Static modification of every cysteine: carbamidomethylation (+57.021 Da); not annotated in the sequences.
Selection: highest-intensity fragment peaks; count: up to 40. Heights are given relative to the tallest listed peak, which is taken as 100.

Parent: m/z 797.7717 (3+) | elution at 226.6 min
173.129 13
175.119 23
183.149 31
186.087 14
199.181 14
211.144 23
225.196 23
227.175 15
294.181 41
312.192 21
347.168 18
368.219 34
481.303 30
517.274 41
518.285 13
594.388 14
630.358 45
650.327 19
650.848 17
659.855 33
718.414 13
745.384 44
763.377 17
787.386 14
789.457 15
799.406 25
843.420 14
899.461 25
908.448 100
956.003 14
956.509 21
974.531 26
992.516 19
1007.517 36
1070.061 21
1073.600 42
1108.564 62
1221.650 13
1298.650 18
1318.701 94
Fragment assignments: 175.119: y1, 183.149: int PL-28, 186.087: int GQ, 199.181: a2, 211.144: int PL, 227.175: b2, 294.181: int PLT-18, 312.192: int PLT, 347.168: y3, 517.274: y5, 630.358: y6, 650.848: y12-18^2+, 659.855: y12^2+, 718.414: b6, 745.384: y7, 789.457: b7, 908.448: y8, 974.531: b9, 1007.517: y9, 1073.600: b10, 1108.564: y10, 1221.650: y11, 1318.701: y12
Top candidate: LLYQSLAGQVPLTVYDLGLGDR (prob. 99%)
Elemental formula: C109H175N27O33
Calculated monoisotopic mass: 2390.2846 Da
Share of listed intensity explained: 70%
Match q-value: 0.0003
Observed mass: 2390.293 Da
Residues the ladder does not order: Y3-L6, G8-Q9, G18-L19, G20-D21

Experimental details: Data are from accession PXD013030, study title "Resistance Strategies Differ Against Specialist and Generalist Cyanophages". Sample conditions: organism: Synechococcus; treatment: cyanophage infection. The digesting enzyme was trypsin. Fragmentation by HCD; spectra measured on Q Exactive.